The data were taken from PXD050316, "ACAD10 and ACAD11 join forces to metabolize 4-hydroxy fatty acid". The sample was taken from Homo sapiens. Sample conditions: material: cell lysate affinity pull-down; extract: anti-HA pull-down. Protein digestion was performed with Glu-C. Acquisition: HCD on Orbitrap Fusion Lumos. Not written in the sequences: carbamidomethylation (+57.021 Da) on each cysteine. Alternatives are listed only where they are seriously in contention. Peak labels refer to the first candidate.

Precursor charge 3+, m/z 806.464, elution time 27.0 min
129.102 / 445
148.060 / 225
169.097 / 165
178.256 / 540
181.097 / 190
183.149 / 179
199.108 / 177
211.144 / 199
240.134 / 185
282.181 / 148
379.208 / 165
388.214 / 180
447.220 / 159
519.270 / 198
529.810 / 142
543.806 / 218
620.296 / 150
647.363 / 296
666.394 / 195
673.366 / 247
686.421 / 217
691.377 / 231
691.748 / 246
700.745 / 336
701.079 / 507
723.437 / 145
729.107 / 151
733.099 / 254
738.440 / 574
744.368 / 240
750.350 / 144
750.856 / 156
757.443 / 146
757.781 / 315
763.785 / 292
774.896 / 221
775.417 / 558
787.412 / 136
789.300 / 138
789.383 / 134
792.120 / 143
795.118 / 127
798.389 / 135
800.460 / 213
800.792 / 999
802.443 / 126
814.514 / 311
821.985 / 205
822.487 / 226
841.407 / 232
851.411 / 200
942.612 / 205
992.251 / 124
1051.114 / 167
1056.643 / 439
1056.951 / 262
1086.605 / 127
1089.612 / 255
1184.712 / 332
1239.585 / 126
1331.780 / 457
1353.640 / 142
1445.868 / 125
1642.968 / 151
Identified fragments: 148.060 is y(1) +E, 686.421 is y(6), 814.514 is y(7) +K, 942.612 is y(8) +K, 1056.643 is y(9) +N, 1184.712 is y(10) +Q, 1331.780 is y(11) +F, 666.394 is y(11)^2, 1642.968 is y(14) +PTI, 821.985 is y(14)^2, 519.270 is b(4), 647.363 is b(5) +K, 775.417 is b(6) +Q, 388.214 is b(6)^2, 1086.605 is b(9) +PTI, 543.806 is b(9)^2, 802.443 is b(13)^2, 379.208 is b(6)-18^2, 800.460 is precursor-18^3, 800.792 is precursor-17^3, 822.487 is y(14)^2 isotope
Ranking:
* RAYQKQPTIFQNKKRVLLGE, 0.99
PTMs: none
Cleavages seen: 10 of 19
Species: Homo sapiens